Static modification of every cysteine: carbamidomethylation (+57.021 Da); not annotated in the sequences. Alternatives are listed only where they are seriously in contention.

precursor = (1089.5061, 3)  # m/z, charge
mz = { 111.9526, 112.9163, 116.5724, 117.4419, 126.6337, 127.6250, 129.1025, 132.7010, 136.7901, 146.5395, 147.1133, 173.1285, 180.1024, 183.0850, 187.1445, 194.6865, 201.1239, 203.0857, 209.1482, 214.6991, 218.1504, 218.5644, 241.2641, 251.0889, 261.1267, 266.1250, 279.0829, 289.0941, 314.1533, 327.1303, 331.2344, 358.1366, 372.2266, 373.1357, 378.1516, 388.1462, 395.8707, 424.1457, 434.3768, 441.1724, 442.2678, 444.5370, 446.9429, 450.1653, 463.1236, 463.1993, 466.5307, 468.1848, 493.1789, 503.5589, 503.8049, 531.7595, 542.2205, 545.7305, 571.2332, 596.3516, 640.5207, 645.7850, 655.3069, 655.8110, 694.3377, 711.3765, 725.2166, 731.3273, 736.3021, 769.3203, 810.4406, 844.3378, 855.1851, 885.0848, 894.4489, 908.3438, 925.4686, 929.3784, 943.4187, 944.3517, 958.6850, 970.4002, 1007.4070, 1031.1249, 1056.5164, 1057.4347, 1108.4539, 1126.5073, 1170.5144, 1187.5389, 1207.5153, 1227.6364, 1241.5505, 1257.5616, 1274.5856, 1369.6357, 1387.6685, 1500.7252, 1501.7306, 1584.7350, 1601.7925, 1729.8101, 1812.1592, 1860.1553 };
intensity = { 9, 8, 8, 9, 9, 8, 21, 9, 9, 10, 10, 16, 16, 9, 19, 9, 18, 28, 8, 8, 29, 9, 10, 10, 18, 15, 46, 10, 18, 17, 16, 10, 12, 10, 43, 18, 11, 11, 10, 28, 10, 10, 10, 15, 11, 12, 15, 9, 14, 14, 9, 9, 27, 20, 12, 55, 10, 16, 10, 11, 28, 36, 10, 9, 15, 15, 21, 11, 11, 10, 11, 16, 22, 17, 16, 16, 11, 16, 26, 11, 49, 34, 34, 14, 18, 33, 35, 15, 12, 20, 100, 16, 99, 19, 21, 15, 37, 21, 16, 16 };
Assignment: M(ox)MVDKDGDVTVTNDGATILSMMDVDHQIAK, more likely than not, 75% or MM(ox)VDKDGDVTVTNDGATILSMMDVDHQIAK, less likely, 25%
These differ only in where the modification sits.
Protein match: T-complex protein 1 subunit epsilon (CCT5, P48643) | Residues: 60-89 | Species: Homo sapiens | Observed mass: 3265.496 Da
Ions assigned, taking the likeliest candidate: y11+ 1274.5856 | y12+ 1387.6685 | y5+ 596.3516 | y9+ 1056.5164 | b2+ 279.0829 | b3+ 378.1516 | y14+ 1601.7925 | y6+ 711.3765 | b11+ 1207.5153 | b10+ 1108.4539 | y10+ 1187.5389 | y2+ 218.1504 | y12++ 694.3377 | b9+ 1007.4070 | y8+ 925.4686 | y7+ 810.4406 | y1-H2O+ 129.1025 | y13+ 13C 1501.7306 | b10-H2O++ 545.7305 | y11-NH3+ 1257.5616 | y13+ 1500.7252 | y10-NH3+ 1170.5144 | internal TNDG 388.1462 | y2-NH3+ 201.1239 | b3-CH4SO+ 314.1533 | y12-H2O+ 1369.6357 | y3+ 331.2344 | b9-CH4SO+ 943.4187 | b8+ 908.3438 | b12-H2O++ 645.7850 | b14++ 769.3203 | internal HQ 266.1250 | b6+ 736.3021 | b4+ 493.1789 | a2+ 251.0889 | y4-NH3+ 442.2678 | internal NDGA 358.1366 | y1+ 147.1133

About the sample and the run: The sample was prepared from Homo sapiens. Experimental condition: clinical group: histologically normal; time: adult; material: spinal cord; extract: basic reversed-phase peptide fractionation; method: basic reversed-phase fractionation, LTQ Orbitrap Elite; fraction: 14. Proteins were subjected to digestion with trypsin. Fragmentation used: HCD.